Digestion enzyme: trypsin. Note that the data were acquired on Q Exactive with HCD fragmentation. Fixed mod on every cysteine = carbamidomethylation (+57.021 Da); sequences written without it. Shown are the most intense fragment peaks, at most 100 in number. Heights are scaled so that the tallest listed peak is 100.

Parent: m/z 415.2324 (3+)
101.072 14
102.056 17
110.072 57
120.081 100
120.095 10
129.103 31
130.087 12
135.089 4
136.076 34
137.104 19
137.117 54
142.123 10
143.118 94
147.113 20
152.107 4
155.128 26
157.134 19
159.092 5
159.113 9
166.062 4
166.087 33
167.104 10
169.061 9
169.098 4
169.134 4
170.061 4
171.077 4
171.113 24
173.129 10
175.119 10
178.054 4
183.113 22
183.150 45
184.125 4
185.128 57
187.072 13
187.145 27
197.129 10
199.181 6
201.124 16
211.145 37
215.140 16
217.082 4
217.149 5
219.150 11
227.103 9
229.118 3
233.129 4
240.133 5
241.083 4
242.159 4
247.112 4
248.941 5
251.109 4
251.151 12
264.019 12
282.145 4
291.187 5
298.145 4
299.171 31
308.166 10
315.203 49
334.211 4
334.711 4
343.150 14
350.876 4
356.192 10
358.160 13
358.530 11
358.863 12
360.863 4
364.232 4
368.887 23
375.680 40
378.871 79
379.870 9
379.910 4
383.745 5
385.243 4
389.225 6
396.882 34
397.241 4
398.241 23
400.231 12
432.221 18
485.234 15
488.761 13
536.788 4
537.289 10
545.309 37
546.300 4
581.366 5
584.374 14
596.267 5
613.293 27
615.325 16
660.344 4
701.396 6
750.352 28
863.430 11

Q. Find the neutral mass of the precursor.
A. Computed: 1242.675 Da. Method: (m/z − 1.00728) × 3.

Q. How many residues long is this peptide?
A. 11 amino acid residues.

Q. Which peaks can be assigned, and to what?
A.
- Imm-Q, 101.072
- Imm-E, 102.056
- Imm-H, 110.072
- a2, 143.118
- b2, 171.113
- y1, 185.128
- y2-NH3, 282.145
- y5-H2O^2+, 298.145
- y2, 299.171
- y3, 356.192
- y9^3+, 358.530
- y9^3+ isotope, 358.863
- internal-LIH, 364.232
- y6^2+, 375.680
- y7^2+, 432.221
- y4, 485.234
- y8^2+, 488.761
- y9^2+, 537.289
- y5-NH3, 596.267
- y5, 613.293
- y6, 750.352
- y7, 863.430

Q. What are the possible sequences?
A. AVPLIHQEGNR[+10.0083] (prob. 0.99)